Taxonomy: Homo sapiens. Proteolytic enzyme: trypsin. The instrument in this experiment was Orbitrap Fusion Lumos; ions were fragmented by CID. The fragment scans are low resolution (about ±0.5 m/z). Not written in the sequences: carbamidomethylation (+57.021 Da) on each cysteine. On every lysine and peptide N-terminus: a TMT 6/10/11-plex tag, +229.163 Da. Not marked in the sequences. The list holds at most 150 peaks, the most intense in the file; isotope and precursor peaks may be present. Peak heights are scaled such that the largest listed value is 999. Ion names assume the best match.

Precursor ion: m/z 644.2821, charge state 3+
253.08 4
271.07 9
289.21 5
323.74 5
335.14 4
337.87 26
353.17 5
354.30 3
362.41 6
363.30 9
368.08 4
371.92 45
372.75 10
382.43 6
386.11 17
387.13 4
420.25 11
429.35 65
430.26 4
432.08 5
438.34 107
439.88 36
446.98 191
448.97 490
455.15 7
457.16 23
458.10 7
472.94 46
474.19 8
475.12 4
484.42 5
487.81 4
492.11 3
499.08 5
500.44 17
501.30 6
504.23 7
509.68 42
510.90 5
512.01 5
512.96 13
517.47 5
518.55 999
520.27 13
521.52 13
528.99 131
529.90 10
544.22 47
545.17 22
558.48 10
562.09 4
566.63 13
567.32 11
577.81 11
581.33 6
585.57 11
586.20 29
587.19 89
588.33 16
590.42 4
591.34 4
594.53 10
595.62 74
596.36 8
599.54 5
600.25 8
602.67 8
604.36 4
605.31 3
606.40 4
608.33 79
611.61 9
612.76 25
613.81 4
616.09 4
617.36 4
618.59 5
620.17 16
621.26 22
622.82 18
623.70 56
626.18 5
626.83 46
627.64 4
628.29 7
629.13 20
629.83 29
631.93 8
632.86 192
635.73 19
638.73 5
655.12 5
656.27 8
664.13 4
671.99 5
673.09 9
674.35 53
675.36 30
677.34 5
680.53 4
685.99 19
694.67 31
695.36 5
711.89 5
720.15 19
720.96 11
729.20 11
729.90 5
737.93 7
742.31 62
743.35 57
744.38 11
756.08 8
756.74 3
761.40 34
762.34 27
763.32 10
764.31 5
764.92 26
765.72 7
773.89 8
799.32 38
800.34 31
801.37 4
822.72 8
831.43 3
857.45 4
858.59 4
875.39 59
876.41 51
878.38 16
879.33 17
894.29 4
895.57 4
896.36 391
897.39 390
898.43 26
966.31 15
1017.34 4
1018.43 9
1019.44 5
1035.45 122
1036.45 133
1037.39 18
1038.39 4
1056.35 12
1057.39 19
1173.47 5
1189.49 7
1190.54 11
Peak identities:
| m/z | ion |
|---|---|
| 438.34 | b6++ |
| 448.97 | y9++ |
| 457.16 | y4 |
| 458.10 | y4 isotope |
| 518.55 | b7++ |
| 528.99 | y10++ |
| 544.22 | y5 |
| 545.17 | y5 isotope |
| 587.19 | b3 |
| 588.33 | b3 isotope |
| 674.35 | b4 |
| 675.36 | b4 isotope |
| 742.31 | y7 |
| 761.40 | b5 |
| 799.32 | y8 |
| 875.39 | b6 |
| 896.36 | y9 |
| 1035.45 | b7 |
Peptide: EDLSSNCPGPTSADHD [secure, 99%]
Mods: only the fixed ones
Monoisotopic mass: 1929.8213 Da
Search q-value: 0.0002
Source protein: G patch domain-containing protein 11 (GPATCH11, Q8N954)
Position in protein: 270-285
Measured neutral mass: 1929.824 Da
Order not shown by the fragments: E1-L3, P10-T11, A13-D16